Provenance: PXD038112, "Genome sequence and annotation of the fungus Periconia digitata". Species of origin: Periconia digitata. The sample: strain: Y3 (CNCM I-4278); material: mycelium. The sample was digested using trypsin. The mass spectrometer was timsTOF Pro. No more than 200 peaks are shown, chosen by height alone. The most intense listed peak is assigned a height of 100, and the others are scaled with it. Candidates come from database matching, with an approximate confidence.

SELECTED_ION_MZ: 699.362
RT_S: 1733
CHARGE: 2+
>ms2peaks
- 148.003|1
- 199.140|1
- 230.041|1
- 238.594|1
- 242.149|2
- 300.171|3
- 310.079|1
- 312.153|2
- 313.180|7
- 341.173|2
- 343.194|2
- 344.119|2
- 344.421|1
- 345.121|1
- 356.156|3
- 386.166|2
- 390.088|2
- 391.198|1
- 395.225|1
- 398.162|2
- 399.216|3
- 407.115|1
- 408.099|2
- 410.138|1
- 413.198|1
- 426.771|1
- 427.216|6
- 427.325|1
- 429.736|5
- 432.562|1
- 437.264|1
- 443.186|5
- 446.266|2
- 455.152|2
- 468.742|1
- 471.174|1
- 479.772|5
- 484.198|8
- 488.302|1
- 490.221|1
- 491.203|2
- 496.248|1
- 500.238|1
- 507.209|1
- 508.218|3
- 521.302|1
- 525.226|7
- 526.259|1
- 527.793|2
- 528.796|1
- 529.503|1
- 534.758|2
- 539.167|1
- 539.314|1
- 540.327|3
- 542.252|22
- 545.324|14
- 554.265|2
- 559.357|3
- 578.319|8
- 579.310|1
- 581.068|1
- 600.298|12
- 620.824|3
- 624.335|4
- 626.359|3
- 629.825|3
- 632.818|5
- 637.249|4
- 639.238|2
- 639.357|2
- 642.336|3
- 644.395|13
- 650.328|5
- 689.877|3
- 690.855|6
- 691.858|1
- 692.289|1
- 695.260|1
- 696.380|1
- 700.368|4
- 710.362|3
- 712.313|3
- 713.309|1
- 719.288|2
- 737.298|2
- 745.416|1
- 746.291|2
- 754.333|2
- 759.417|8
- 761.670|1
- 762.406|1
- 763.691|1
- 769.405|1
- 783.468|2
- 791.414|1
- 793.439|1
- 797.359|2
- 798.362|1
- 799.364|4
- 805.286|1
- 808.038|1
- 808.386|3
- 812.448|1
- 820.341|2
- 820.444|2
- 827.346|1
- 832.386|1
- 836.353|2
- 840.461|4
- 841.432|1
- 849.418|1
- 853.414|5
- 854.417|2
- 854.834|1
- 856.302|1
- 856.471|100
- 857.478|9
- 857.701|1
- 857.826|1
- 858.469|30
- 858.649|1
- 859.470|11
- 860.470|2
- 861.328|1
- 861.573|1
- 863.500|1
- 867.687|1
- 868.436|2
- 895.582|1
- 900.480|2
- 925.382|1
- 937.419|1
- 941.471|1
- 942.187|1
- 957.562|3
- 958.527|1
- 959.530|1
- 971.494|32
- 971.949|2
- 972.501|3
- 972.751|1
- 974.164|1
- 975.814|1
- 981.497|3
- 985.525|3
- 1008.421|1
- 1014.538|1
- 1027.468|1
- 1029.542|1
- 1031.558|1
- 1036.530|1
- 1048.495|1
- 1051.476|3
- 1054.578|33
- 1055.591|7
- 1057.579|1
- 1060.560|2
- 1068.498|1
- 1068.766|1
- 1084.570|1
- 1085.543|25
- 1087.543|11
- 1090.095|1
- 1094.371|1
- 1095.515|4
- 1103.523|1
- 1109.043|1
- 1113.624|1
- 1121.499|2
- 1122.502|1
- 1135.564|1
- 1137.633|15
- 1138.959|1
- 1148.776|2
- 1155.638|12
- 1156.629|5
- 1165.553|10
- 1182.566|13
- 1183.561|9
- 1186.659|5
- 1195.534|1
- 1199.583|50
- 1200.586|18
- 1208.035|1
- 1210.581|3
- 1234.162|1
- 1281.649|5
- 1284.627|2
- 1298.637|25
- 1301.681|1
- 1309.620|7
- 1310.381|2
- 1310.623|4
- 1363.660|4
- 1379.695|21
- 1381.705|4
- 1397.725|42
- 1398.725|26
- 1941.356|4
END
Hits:
1) VVNNDPDVGDLLK [very strong]
Share of listed intensity explained: 52%; Backbone bonds with an ion: 9 of 12; Protein's organism: Periconia digitata; Neutral mass: 1396.709 Da
Identified fragments: 199.140 b2, 312.153 int PDV, 313.180 b3, 344.119 int NND, 345.121 int NND M+1, 443.186 int VNND, 484.198 int PDVGD, 488.302 y4, 525.226 b5-NH3, 534.758 y10-NH3++, 542.252 b5, 545.324 y5, 600.298 y11++, 644.395 y6, 690.855 p-NH3++, 737.298 b7-NH3, 754.333 b7, 759.417 y7, 853.414 b8, 854.417 b8 M+1, 856.471 y8, 857.478 y8 M+1, 971.494 y9, 972.501 y9 M+1, 1008.421 b10-NH3, 1068.498 y10-NH3, 1085.543 y10, 1121.499 b11-NH3, 1122.502 b11-NH3 M+1, 1182.566 y11-NH3, 1183.561 y11-NH3 M+1, 1199.583 y11, 1200.586 y11 M+1, 1298.637 y12, 1397.725 p, 1398.725 p M+1
Apparently also in the isolation window: LQTPVPSDIAISR (2+), giving 242.149 b2, 343.194 b3, 446.266 y4, 539.314 b5, 1054.578 y10